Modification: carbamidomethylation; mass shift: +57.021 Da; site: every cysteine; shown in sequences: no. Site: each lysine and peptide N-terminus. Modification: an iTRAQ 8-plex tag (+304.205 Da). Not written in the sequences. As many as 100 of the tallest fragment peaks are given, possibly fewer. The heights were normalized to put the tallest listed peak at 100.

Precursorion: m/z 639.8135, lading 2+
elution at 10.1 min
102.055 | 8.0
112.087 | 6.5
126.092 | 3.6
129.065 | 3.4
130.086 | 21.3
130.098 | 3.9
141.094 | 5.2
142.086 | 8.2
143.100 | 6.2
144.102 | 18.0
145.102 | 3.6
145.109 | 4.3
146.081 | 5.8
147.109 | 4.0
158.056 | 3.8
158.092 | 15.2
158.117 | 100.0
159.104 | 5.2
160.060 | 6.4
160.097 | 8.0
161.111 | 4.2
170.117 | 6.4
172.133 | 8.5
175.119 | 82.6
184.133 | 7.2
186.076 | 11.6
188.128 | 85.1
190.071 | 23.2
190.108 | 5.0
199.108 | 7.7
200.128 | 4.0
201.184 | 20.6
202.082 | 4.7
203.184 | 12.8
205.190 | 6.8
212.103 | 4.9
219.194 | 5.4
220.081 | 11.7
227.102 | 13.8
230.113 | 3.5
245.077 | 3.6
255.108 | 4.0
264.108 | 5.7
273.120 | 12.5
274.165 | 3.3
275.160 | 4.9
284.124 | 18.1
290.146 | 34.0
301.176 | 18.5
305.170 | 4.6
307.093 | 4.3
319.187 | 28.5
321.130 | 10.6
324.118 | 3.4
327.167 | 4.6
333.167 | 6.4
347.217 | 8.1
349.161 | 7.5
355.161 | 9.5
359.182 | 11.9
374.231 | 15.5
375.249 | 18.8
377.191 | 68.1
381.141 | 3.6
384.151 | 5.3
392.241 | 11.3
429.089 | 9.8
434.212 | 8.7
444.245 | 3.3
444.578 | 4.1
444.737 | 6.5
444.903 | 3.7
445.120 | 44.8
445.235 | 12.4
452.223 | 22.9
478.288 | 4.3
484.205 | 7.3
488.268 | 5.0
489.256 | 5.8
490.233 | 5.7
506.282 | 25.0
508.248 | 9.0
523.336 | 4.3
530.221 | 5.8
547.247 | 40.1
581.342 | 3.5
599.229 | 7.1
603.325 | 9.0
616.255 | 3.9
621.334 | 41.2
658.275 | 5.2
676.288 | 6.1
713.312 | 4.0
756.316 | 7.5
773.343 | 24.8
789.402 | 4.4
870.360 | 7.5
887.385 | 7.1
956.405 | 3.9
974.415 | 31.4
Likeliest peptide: SNPEGAEDR
Confidence in the match: secure
Modifications: only the fixed ones
Molecular formula: C44[13C]7H83N16[15N]O21
Calculated mass: 1277.6155 Da
Precursor mass error: -2.4 ppm
Backbone bonds with an ion: 7 of 8
Residues whose order the peaks leave open: A6-E7
Assigned peaks: imm(E) at 102.055 | imm(R-NH3) at 112.087 | y1-NH3 at 158.092 | y1 at 175.119 | y2-NH3 at 273.120 | PEG internal at 284.124 | y2 at 290.146 | PEGA internal at 355.161 | b1 at 392.241 | a2 at 478.288 | PEGAE internal at 484.205 | b2-NH3 at 489.256 | b2 at 506.282 | y5-NH3 at 530.221 | y5 at 547.247 | PEGAED internal at 599.229 | y6-H2O at 658.275 | y6 at 676.288 | y7-NH3 at 756.316 | y7 at 773.343 | b5 at 789.402 | y8-NH3 at 870.360 | y8 at 887.385

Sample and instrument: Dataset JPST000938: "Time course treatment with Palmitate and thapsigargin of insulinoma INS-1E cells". Sample species: Rattus rattus. The sample: material: INS-1E insulinoma cells; strain: INS-1E. Proteolytic enzyme: trypsin. Instrument and fragmentation method: LTQ Orbitrap Velos, HCD.